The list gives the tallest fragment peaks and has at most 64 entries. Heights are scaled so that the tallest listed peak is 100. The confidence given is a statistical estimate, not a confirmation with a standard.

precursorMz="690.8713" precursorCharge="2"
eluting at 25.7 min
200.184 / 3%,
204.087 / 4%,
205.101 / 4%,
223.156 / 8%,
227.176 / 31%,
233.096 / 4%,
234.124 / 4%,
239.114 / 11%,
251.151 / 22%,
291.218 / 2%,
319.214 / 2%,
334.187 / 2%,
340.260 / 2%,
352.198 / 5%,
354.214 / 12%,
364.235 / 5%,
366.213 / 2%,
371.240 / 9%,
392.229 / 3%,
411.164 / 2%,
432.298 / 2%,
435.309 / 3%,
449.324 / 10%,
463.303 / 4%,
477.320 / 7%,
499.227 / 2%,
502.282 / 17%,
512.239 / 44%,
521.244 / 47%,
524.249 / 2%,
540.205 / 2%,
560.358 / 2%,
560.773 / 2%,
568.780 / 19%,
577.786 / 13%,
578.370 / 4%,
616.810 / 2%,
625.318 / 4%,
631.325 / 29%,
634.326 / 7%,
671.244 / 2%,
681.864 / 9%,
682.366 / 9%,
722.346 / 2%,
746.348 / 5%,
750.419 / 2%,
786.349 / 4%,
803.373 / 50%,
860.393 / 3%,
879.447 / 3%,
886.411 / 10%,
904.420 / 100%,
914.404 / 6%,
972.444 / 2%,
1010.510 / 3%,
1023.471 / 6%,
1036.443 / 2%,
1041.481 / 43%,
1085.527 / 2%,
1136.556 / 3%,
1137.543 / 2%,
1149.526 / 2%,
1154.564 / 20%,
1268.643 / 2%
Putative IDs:
1) ILLHTGDEMPVR [secure]
Modified residues: none
Chemical formula: C60H101N17O18S
Bond coverage: 9 of 11
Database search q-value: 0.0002
From protein: Basic juvenile hormone-suppressible protein 1 (LOC113509921, A0A6J1WF64)
Protein positions: 312-323
Organism: Galleria mellonella
Ion assignments:
200.184 / 3% [?],
204.087 / 4% [?],
205.101 / 4% [?],
223.156 / 8% [internal LH-CO],
227.176 / 31% [b_2],
233.096 / 4% [?],
234.124 / 4% [?],
239.114 / 11% [internal HT],
251.151 / 22% [internal LH],
291.218 / 2% [?],
319.214 / 2% [?],
334.187 / 2% [internal LHT-H2O],
340.260 / 2% [b_3],
352.198 / 5% [internal LHT],
354.214 / 12% [y_3-NH3],
364.235 / 5% [internal LLH],
366.213 / 2% [?],
371.240 / 9% [y_3],
392.229 / 3% [?],
411.164 / 2% [internal HTGD],
432.298 / 2% [?],
435.309 / 3% [?],
449.324 / 10% [a_4],
463.303 / 4% [?],
477.320 / 7% [b_4],
499.227 / 2% [?],
502.282 / 17% [y_4],
512.239 / 44% [y_9-H2O++],
521.244 / 47% [y_9++],
524.249 / 2% [?],
540.205 / 2% [?],
560.358 / 2% [b_5-H2O],
560.773 / 2% [?],
568.780 / 19% [y_10-H2O++],
577.786 / 13% [y_10++],
578.370 / 4% [b_5],
616.810 / 2% [?],
625.318 / 4% [y_11-H2O++],
631.325 / 29% [y_5],
634.326 / 7% [y_11++],
671.244 / 2% [?],
681.864 / 9% [p-H2O++],
682.366 / 9% [p-H2O++ M+1],
722.346 / 2% [?],
746.348 / 5% [y_6],
750.419 / 2% [b_7],
786.349 / 4% [y_7-NH3],
803.373 / 50% [y_7],
860.393 / 3% [?],
879.447 / 3% [?],
886.411 / 10% [y_8-H2O],
904.420 / 100% [y_8],
914.404 / 6% [?],
972.444 / 2% [?],
1010.510 / 3% [?],
1023.471 / 6% [y_9-H2O],
1036.443 / 2% [?],
1041.481 / 43% [y_9],
1085.527 / 2% [?],
1136.556 / 3% [y_10-H2O],
1137.543 / 2% [y_10-NH3],
1149.526 / 2% [?],
1154.564 / 20% [y_10],
1268.643 / 2% [?]

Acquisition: Taxon: Galleria mellonella. The sample: material: saliva; time: larva; medium: beeswax. Digestion was done with trypsin. Instrument: Q Exactive HF.